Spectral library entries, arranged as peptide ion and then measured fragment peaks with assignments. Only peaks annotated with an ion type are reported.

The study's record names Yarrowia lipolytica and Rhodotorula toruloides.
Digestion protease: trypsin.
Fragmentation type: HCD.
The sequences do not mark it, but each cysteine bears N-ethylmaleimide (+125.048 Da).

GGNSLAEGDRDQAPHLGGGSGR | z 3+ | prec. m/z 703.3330
110.071 | 9 imm(H),
207.124 | 13 PH-CO internal,
229.093 | 9 b3,
235.119 | 22 PH internal,
298.115 | 17 b4-H2O,
316.125 | 21 b4,
370.694 | 17 y8++,
411.198 | 9 b5-H2O,
419.220 | 54 y9++,
433.215 | 9 y5,
490.237 | 100 y6,
509.763 | 8 y11-H2O++,
510.259 | 19 y11-NH3++,
518.768 | 12 y11++,
519.270 | 15 PHLGGG internal,
603.321 | 72 y7,
654.327 | 19 y13++,
654.833 | 25 y13++ 13C,
731.844 | 8 y15-NH3++,
753.339 | 25 b15++,
804.877 | 34 y16++,
809.881 | 8 b16++,
831.884 | 11 y17-NH3++,
832.383 | 15 y17-NH3++ 13C,
837.431 | 39 y9,
840.395 | 81 y17++,
896.936 | 19 y18++,
940.453 | 11 y19++,
1072.461 | 28 b11,
1243.564 | 11 a13,
1244.568 | 13 a13 13C,
1271.556 | 40 b13,
1272.560 | 44 b13 13C
Posterior probability: 99%